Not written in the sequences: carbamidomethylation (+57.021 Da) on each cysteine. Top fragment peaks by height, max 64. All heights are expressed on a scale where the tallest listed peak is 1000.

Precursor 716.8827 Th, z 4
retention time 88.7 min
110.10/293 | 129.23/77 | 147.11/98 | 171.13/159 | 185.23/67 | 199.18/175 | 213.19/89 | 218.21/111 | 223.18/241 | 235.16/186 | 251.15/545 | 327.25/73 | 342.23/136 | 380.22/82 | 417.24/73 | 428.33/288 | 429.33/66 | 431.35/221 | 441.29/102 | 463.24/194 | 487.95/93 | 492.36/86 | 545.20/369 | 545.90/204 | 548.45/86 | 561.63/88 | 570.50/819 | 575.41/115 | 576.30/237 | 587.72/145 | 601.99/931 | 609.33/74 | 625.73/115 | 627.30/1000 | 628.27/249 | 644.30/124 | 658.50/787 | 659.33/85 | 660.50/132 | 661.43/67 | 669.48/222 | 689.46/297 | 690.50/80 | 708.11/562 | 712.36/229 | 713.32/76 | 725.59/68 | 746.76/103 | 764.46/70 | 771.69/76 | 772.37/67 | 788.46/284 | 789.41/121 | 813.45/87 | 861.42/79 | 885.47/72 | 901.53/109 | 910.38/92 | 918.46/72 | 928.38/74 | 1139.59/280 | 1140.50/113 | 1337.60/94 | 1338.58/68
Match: HLFNDPHIDLIVIPTPNDTHFPLAK
P(correct): 0.99
Modifications: none | Molecular formula: C134H202N34O36 | Calculated mass: 2863.5021 Da | Precursor error: -0.1 ppm | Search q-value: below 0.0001 | Residues the ladder does not order: H1-L2, F3-D5, P6-H7, P14-T15, P16-N17, P22-L23
Marked peaks: 110.10 [imm H]; 129.23 [y(1)-H2O]; 147.11 [y(1)]; 218.21 [y(2)]; 223.18 [a(2)]; 251.15 [b(2)]; 380.22 [b(3)-H2O]; 428.33 [y(4)]; 429.33 [y(4) iso1]; 431.35 [b(7)²⁺]; 487.95 [b(8)²⁺]; 545.20 [b(9)²⁺]; 570.50 [y(10)²⁺]; 575.41 [y(5)]; 576.30 [b(15)³⁺]; 601.99 [b(10)²⁺]; 609.33 [b(5)-H2O]; 627.30 [b(5)]; 628.27 [b(5) iso1]; 658.50 [b(11)²⁺]; 660.50 [y(12)-H2O²⁺]; 669.48 [y(12)²⁺]; 708.11 [b(12)²⁺]; 712.36 [y(6)]; 713.32 [y(6) iso1]; 746.76 [y(20)³⁺]; 764.46 [b(13)²⁺]; 813.45 [y(7)]; 861.42 [b(7)]; 928.38 [y(8)]; 1139.59 [y(10)]; 1140.50 [y(10) iso1]; 1337.60 [y(12)]; 1338.58 [y(12) iso1]

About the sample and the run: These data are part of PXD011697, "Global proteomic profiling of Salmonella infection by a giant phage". The sample was sourced from Salmonella phage SPN3US. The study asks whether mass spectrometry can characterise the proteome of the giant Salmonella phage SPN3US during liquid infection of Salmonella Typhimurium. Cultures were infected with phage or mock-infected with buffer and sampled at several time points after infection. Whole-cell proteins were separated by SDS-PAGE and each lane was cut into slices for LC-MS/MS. Sample details: material: cells; medium: M9CA medium with glucose. The digestion used trypsin. Data acquired on Orbitrap Fusion Lumos. MS2 resolution: low (0.5 m/z tolerance).